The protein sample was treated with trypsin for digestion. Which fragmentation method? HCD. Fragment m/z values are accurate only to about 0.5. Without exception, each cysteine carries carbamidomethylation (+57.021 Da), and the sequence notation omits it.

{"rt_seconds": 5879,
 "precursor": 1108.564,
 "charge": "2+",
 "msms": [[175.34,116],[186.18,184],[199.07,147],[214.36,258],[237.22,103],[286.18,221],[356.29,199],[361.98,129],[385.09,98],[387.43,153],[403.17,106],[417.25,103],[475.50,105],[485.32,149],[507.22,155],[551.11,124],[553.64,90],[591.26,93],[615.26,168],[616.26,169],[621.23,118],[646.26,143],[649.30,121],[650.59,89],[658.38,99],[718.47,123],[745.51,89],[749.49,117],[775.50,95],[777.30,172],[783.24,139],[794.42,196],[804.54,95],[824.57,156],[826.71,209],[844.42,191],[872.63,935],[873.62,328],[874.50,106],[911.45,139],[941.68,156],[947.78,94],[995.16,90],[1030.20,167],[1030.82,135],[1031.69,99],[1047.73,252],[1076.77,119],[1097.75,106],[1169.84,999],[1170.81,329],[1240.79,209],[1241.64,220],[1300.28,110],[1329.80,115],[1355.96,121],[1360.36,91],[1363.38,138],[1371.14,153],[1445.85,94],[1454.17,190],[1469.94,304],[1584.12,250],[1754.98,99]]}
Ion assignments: 175.34 = y1; 718.47 = y6; 775.50 = y7; 872.63 = y8; 1169.84 = y11; 1240.79 = y12; 621.23 = y12²⁺; 1469.94 = y14; 286.18 = b3; 1047.73 = b10; 783.24 = y15-H2O²⁺; 873.62 = y8+i; 1170.81 = y11+i
Call: DLGYGQLDNAPSLPGSELTIR, 90%
Modified residues: none
Molecular formula: C96H154N26O34
Calculated mass: 2215.1121 Da
Share of listed intensity explained: 37%
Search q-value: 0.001
Source protein: Membrane-bound protein LytR (DR_1488, Q9RUA3)
Protein positions: 361-381
Species: Deinococcus radiodurans